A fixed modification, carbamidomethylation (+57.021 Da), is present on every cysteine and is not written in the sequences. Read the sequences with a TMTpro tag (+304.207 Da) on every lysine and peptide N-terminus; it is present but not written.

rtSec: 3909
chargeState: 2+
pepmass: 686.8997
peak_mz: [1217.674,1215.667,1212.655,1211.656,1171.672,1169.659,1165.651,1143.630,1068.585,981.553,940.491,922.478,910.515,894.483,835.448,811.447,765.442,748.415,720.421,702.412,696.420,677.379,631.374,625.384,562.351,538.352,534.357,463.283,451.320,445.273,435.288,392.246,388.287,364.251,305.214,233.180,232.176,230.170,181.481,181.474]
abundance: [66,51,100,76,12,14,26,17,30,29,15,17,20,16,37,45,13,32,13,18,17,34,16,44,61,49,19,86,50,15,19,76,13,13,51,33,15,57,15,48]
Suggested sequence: SQEVSSK
Match probability: 80%
Alternatives: other (confidence 20%)
Neutral mass: 1371.785 Da
Peaks accounted for: 451.320 = y1; 538.352 = y2; 625.384 = y3; 981.553 = y6; 392.246 = b1; 748.415 = b4; 835.448 = b5; 922.478 = b6; 364.251 = a1; 720.421 = a4; 894.483 = a6; 305.214 = tag ion

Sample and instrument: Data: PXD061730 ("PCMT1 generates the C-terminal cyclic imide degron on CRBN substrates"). The study's record names Homo sapiens and Mus musculus. Sample details: run type: fraction series; material: hippocampus; tmt channels: wild type and Crbn knockout mice (4 each); fraction: 10. Digestion enzyme: trypsin. The instrument was Orbitrap Eclipse, and the fragmentation method was HCD.